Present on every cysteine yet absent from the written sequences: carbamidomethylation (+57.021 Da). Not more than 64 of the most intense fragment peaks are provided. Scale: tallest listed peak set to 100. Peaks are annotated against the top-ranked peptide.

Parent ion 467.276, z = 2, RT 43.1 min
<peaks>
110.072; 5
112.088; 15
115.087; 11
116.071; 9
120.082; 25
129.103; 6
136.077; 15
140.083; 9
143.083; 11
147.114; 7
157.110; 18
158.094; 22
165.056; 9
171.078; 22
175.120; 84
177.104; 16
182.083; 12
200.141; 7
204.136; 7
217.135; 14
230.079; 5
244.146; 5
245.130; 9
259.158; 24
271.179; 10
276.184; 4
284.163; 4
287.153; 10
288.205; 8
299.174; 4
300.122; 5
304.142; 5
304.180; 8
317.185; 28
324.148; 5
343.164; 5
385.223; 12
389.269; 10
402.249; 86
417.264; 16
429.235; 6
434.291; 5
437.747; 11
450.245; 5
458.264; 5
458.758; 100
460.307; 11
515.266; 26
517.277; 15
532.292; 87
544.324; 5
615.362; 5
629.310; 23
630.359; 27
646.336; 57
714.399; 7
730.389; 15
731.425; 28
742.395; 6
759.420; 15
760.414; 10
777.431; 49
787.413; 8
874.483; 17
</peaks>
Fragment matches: y1 (175.12), y4 (517.28), y5 (630.36), y6 (777.43), b2 (304.18), b3 (417.26), b6 (759.42), y1-NH3 (158.09), y6-NH3 (760.41), b2-NH3 (287.15), b6-NH3 (742.40), a2 (276.18), a3 (389.27), a6 (731.43), p-H2O(2+) (458.26), p-NH3(2+) (458.76), imm. R-NH3 (112.09), imm. F (120.08)
Interpretation: RFLQ(deam)GRR, low, 55%; or RFLQGR(cit)R, very low, 30%
These differ only in where the modification sits.
Protein match: Divergent protein kinase domain 1B (DIPK1B, Q5VUD6)
Residues: 327-333
Neutral mass: 932.537 Da

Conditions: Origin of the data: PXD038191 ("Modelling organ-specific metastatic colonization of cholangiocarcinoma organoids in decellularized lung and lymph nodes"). Source species: Homo sapiens. The sample: material: decellularized lung tissue. Proteolytic enzyme: trypsin. Instrument = Orbitrap Fusion Lumos; fragmentation = HCD.